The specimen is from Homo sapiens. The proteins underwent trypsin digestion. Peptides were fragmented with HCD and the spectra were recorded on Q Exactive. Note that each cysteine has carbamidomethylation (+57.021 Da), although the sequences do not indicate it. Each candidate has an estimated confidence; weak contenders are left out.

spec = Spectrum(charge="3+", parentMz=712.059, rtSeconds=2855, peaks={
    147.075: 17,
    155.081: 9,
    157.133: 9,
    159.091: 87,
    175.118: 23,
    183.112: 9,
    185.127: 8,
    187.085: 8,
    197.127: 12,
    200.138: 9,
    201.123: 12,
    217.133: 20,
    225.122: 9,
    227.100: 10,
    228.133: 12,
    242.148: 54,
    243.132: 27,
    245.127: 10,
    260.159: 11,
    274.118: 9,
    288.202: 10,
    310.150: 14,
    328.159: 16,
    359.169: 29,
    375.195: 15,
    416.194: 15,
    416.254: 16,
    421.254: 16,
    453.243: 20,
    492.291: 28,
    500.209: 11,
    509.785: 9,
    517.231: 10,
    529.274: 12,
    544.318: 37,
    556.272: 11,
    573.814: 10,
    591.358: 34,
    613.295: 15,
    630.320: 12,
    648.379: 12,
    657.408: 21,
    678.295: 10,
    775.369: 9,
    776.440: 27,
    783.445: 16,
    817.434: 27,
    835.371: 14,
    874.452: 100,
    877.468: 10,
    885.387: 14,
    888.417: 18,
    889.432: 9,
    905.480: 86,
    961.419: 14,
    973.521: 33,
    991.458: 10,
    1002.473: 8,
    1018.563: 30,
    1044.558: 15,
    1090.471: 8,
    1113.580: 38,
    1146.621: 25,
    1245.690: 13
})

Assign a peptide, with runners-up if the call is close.
AIVHAVGQELQVTGPFNLQL, 99%

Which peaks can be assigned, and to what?
157.133 → a2
185.127 → b2
228.133 → int. AVG
242.148 → y2-H2O
243.132 → y2-NH3
260.159 → y2
359.169 → int. PFN
416.194 → int. GPFN
421.254 → b4
453.243 → b9^2
492.291 → b5
509.785 → b10^2
573.814 → b11^2
591.358 → b6
648.379 → b7
776.440 → b8
905.480 → b9
1018.563 → b10
1146.621 → b11
1245.690 → b12